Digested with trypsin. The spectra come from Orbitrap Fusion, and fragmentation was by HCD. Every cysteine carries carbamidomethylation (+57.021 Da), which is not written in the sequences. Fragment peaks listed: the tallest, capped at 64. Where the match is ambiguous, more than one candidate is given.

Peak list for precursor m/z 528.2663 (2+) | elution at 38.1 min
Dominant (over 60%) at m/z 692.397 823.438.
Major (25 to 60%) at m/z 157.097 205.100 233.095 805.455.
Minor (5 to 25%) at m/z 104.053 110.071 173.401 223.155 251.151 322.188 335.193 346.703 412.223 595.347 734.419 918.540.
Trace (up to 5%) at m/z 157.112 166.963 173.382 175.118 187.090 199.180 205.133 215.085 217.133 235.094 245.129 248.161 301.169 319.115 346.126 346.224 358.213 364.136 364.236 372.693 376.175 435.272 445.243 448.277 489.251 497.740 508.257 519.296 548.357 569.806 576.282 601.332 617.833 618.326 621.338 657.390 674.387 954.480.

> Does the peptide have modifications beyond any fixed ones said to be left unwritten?
No.

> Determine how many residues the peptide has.
9 amino acid residues.

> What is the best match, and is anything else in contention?
TMMPFLSTK
Reliability: 0.99

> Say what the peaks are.
104.053,immonium M
205.100,a2
215.085,b2-H2O
217.133,int(PF-CO)
233.095,b2
245.129,int(PF)
248.161,y2
335.193,y3
346.126,b3-H2O
346.703,y6²⁺
358.213,int(PFL)
364.136,b3
412.223,y7²⁺
445.243,int(PFLS)
448.277,y4
489.251,int(MPFL)
595.347,y5
674.387,y6-H2O
692.397,y6
823.438,y7
954.480,y8
Likely interfering peptide: HLLALADFR, 2+, precursor 528.30. Ions: y1 175.118, b2 251.151, y2 322.188, b3 364.236, b4 435.272, b5 548.357, y5 621.338, b7 734.419, y7 805.455, y8 918.540